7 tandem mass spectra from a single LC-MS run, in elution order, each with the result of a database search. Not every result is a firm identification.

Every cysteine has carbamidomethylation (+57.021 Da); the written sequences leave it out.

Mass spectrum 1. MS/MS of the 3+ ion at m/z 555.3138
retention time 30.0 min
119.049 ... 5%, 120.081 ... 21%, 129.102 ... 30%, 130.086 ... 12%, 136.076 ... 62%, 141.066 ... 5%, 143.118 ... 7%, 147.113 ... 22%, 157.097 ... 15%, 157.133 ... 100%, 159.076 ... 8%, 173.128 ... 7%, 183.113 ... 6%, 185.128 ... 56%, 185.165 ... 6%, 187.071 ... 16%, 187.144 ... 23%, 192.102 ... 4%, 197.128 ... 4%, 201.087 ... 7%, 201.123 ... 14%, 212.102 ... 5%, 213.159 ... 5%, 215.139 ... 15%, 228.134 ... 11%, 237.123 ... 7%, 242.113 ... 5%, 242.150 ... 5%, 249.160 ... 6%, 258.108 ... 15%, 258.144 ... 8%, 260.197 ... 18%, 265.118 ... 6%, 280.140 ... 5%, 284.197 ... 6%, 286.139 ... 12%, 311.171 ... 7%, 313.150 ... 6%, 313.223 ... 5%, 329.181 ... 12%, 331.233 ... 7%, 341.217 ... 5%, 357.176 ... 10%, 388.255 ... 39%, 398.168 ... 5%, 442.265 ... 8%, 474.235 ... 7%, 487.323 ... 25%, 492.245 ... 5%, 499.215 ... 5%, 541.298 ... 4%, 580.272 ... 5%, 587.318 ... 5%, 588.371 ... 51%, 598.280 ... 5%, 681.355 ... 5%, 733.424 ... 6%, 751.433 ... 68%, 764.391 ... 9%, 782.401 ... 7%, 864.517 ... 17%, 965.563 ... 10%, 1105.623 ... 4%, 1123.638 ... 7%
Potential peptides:
#1 VTQIMRDVGVPAHIK (75%)
Fragment annotation:
* 147.113 = y1
* 260.197 = y2
* 201.123 = b2
* 329.181 = b3
* 442.265 = b4
* 129.102 = y1-H2O
* 130.086 = y1-NH3
* 183.113 = b2-H2O
* 311.171 = b3-H2O
* 541.298 = b10-H2O++
* 173.128 = a2

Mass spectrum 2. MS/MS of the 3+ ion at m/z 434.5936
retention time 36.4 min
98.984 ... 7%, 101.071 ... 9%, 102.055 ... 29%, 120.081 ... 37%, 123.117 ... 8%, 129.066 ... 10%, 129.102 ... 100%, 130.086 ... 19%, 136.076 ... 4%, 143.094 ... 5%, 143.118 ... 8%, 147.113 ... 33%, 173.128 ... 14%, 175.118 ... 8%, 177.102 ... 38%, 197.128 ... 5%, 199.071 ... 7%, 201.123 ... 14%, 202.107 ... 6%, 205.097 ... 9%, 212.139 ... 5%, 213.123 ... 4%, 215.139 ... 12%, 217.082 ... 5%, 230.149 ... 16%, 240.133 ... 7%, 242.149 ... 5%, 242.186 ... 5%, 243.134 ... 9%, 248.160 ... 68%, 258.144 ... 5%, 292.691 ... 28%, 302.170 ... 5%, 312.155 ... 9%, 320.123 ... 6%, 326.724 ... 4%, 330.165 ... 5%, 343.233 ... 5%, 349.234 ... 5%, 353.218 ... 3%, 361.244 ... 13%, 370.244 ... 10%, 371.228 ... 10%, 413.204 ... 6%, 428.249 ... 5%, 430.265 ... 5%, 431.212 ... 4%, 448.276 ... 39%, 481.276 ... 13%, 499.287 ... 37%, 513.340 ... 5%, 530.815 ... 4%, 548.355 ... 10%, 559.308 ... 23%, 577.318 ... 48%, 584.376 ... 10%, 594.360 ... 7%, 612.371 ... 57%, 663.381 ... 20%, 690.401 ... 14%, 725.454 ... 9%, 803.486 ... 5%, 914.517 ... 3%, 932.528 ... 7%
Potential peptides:
#1 ILGGASITDITLK (75%)
Fragment annotation:
* 147.113 = y1
* 361.244 = y3
* 690.401 = y6
* 803.486 = y7
* 481.276 = y9++
* 499.287 = b6
* 612.371 = b7
* 129.102 = y1-H2O
* 130.086 = y1-NH3
* 242.186 = y2-H2O
* 343.233 = y3-H2O
* 594.360 = b7-H2O
* 584.376 = a7
* 302.170 = internal-SIT
* 312.155 = internal-ITD-H2O
* 330.165 = internal-ITD
* 431.212 = internal-TDIT

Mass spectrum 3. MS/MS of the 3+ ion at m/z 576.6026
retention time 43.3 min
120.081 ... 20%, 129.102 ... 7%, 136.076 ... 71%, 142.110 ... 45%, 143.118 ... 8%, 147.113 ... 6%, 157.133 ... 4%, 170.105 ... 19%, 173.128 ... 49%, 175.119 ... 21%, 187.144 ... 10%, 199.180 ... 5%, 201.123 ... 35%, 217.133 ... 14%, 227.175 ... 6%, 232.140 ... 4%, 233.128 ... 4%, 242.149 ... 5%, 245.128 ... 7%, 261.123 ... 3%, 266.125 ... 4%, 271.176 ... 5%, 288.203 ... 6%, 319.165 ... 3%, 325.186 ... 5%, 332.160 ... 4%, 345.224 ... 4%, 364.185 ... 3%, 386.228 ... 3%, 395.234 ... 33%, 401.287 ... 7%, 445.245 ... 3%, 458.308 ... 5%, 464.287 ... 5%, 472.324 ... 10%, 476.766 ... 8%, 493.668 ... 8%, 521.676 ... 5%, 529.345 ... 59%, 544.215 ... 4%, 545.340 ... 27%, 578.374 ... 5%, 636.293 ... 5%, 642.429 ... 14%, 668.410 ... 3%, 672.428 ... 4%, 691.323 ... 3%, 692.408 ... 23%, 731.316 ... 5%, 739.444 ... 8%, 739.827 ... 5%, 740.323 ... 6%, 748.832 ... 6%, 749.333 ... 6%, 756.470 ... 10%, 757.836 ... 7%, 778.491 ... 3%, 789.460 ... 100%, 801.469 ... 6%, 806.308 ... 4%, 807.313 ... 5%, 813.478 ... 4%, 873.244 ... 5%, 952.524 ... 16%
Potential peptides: unidentified

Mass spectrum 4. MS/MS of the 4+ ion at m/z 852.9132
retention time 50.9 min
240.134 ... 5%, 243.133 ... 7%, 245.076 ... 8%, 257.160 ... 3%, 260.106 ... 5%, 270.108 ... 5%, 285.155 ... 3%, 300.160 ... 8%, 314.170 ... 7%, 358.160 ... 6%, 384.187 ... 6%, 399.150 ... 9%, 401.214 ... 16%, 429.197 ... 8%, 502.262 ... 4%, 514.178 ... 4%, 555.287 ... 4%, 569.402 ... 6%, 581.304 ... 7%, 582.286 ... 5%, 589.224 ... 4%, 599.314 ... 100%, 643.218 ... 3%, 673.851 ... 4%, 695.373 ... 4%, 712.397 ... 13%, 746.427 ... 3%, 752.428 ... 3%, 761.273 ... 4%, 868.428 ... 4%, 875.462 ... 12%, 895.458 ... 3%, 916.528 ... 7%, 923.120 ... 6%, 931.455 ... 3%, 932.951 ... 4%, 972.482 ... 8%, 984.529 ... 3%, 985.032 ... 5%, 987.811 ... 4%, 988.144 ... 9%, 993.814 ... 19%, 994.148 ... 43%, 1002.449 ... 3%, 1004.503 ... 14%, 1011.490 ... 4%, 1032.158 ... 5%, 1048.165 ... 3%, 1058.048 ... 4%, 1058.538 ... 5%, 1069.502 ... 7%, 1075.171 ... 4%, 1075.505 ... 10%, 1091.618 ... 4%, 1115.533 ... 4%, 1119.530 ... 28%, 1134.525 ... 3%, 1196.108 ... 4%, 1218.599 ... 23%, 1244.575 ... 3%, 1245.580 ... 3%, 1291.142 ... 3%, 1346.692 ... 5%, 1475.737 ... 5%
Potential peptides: unassigned

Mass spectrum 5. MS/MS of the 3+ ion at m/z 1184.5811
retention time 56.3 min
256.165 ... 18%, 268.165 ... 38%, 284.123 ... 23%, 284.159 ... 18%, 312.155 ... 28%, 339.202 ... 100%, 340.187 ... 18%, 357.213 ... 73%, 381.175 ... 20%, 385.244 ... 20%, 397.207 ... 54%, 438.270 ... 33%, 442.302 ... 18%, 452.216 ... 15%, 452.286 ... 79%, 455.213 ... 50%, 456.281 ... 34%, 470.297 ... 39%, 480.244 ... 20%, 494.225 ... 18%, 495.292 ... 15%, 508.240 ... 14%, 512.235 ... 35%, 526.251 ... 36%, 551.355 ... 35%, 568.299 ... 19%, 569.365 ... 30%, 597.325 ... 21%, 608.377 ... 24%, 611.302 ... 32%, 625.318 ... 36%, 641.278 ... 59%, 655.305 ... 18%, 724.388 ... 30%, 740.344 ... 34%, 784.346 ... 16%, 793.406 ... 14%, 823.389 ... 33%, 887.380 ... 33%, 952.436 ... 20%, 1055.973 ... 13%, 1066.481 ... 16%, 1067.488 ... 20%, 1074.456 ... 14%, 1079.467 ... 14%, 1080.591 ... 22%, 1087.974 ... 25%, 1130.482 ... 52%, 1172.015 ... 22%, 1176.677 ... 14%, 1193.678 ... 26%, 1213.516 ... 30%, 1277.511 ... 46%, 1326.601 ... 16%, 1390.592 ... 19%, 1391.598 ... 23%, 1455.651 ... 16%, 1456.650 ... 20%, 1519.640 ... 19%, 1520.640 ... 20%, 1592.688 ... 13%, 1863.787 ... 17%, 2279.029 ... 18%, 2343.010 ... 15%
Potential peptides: unknown

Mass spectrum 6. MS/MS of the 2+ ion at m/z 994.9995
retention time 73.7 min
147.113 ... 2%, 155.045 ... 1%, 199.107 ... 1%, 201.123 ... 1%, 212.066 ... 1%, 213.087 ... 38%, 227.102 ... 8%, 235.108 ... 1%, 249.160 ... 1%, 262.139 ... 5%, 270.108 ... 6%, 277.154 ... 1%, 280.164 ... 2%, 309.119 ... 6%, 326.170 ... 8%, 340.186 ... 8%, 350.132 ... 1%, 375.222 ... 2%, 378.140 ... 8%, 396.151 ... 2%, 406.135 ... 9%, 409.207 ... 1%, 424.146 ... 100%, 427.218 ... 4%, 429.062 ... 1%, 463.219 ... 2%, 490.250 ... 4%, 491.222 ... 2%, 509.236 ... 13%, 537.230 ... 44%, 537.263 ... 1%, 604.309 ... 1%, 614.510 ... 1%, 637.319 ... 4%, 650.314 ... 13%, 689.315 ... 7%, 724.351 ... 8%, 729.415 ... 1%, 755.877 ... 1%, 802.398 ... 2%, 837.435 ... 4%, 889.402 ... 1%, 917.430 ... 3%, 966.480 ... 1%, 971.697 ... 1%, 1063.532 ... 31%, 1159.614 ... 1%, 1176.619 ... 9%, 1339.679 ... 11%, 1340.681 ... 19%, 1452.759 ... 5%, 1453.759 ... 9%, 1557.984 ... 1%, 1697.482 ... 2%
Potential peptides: none found

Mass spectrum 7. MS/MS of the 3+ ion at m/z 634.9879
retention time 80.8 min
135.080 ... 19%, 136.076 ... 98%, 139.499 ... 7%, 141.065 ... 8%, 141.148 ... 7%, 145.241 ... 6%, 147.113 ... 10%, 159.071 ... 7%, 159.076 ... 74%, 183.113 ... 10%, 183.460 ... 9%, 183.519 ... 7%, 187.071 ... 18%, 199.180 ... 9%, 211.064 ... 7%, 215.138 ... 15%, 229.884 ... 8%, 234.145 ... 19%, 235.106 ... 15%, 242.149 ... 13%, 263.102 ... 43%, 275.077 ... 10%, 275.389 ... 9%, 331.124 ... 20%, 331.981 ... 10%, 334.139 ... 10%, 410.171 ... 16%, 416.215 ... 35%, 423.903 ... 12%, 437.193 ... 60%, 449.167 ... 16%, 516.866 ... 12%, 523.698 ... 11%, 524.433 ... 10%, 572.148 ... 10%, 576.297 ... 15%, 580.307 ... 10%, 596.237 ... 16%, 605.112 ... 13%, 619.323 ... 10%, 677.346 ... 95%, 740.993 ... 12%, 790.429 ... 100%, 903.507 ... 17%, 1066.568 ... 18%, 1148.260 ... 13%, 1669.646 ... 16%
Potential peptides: no confident match

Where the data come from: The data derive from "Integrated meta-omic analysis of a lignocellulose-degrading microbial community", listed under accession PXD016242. Sample conditions: organism: SEM1b microbial consortium (Ruminiclostridium thermocellum, Coprothermobacter proteolyticus, Methanothermobacter thermautotrophicus and others); material: cells from culture; medium: spruce cellulose medium; time: 13 h. Digestion of the proteins employed trypsin. Tandem mass spectra were obtained on Q Exactive by means of HCD fragmentation.